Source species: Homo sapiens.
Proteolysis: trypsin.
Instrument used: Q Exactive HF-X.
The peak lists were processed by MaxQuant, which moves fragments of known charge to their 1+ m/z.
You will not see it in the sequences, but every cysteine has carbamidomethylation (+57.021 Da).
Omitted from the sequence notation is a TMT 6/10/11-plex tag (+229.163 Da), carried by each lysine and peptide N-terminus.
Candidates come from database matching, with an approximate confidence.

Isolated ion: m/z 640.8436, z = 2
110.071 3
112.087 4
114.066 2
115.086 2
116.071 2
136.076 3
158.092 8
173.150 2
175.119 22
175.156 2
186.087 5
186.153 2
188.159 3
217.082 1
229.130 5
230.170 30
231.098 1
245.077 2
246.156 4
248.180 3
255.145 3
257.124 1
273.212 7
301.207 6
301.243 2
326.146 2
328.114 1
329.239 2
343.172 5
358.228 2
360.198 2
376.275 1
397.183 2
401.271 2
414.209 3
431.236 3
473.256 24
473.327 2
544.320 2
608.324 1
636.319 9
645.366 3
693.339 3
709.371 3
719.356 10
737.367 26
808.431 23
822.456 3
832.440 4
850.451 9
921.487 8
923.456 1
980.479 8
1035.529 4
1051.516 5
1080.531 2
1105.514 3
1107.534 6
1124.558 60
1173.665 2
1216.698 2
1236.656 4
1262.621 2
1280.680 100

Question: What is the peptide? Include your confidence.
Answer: AGDYTIANAR
Estimated confidence: 0.99
Next best: none found

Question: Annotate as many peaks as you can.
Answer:
imm R-17 112.087
imm Y 136.076
y1-17 158.092
y1 175.119
int. AN 186.087
y2-17 229.130
cleaved tag 230.170
y2 246.156
int. ANA 257.124
a1 273.212
b1 301.207
y3-17 343.172
b2 358.228
y3 360.198
y4-17 414.209
y4 431.236
b3 473.256
y5 544.320
a4 608.324
b4 636.319
y6 645.366
a5 709.371
b5-18 719.356
b5 737.367
y7 808.431
a6 822.456
b6-18 832.440
b6 850.451
b7 921.487
y8 923.456
y9 980.479
b8 1035.529
precursor 1280.680

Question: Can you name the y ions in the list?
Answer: y1, y2, y3, y4, y5, y6, y7, y8 and y9.

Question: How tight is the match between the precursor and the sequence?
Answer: By calculation the m/z is 640.8435, which means an error of +0.2 ppm.